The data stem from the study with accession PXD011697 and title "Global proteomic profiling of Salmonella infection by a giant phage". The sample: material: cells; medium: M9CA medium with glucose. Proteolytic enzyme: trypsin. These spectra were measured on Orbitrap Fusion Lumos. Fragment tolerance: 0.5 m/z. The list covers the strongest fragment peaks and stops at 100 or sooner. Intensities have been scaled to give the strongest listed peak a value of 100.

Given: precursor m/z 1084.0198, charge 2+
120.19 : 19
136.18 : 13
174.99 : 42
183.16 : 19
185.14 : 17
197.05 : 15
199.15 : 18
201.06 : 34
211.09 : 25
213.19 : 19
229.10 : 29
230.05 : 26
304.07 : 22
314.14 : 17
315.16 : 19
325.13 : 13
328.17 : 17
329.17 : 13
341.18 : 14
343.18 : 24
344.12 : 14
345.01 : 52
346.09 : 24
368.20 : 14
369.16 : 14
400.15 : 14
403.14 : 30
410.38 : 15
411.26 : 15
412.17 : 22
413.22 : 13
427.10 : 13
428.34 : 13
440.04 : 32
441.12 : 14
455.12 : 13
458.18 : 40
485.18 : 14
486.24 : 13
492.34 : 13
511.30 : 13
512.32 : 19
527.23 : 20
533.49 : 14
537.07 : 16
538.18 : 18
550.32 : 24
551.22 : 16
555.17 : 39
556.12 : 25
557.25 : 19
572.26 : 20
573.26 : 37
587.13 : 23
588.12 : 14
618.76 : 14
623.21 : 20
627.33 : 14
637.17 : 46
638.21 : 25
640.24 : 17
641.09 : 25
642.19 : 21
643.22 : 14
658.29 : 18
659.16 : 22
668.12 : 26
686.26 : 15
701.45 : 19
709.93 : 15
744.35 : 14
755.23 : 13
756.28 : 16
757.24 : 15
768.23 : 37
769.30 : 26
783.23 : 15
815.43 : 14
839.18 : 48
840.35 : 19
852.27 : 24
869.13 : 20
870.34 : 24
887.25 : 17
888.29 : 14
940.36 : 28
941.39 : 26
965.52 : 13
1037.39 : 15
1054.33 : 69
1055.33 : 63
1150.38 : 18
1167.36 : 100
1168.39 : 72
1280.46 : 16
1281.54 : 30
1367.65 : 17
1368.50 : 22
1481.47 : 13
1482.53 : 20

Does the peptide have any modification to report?
No, there is none to report.

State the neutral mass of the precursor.
2166.025 Da, which is the difference m/z − 1.00728 multiplied by 2.

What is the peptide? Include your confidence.
* EVNDDLNSIINTAMSFVER (very strong, 99%)

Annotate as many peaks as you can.
1167.36 y(10), 1168.39 y(10) isotope, 1054.33 y(9), 839.18 y(7), 637.17 y(5), 174.99 y(1), 458.18 b(4), 555.17 b(5)-H2O, 768.23 y(6), 573.26 b(5), 201.06 a(2), 440.04 b(4)-H2O, 403.14 y(3), 229.10 b(2), 940.36 y(8), 668.12 b(6)-H2O, 211.09 b(2)-H2O, 638.21 y(5) isotope, 550.32 y(4), 870.34 b(8)-NH3, 343.18 b(3), 304.07 y(2), 869.13 b(8)-H2O, 315.16 a(3), 840.35 y(7) isotope, 887.25 b(8), 1367.65 y(12), 1280.46 y(11), 1037.39 y(9)-NH3, 686.26 b(6), 783.23 b(7)-NH3, 325.13 b(3)-H2O, 1481.47 y(13)

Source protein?
Uncharacterized protein (SPN3US_0013, G5DEA6), residues 30 to 48.

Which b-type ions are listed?
b2, b3, b4, b5, b6 and b8.